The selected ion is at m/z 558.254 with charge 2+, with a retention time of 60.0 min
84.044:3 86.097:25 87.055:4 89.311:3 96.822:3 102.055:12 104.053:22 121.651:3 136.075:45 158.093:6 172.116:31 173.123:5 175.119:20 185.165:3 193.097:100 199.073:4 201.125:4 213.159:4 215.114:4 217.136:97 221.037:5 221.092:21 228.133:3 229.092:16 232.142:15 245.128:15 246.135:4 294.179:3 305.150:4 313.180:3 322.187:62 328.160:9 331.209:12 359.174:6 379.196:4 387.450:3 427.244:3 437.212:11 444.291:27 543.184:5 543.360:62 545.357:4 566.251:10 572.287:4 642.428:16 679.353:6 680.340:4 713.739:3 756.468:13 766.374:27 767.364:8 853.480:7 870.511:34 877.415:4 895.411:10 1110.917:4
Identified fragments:
175.119	y1
322.187	y2
437.212	y3
566.251	y4
679.353	y5
766.374	y6
895.411	y7
221.092	b2
158.093	y1-NH3
877.415	y7-H2O
193.097	a2
201.125	SL internal
84.044	Imm-E-H2O
86.097	Imm-L/I
102.055	Imm-E
136.075	Imm-Y
Possible peptides:
1. GYESLEDFR | confident, 99%
Modifications: none
Formula: C49H70N12O18
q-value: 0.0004
Source protein: Probable dihydroorotate dehydrogenase A (fumarate) (pyrDA, Q9X9S0)
Protein positions: 296-304
Stretches of unproven order: G1-Y2
Probably mixed in: MINNVVLVGR, charge 2, m/z 557.82; its peaks: y2 232.142, y3 331.209, b3 359.174, y4 444.291, y5 543.360, b5 572.287, y6 642.428, y7 756.468, y8 870.511

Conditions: The study's record names Streptococcus pneumoniae TIGR4 and Streptococcus pneumoniae D39. Filtered lysates separated on Superdex 75 SEC; fractions 4-5 concentrated (10 kDa cutoff), run on 12% SDS-PAGE, Coomassie-stained bands excised and trypsin-digested; LC-MS/MS on Q Exactive HF. Cleavage enzyme: trypsin. Fragmentation by HCD; spectra measured on Q Exactive HF.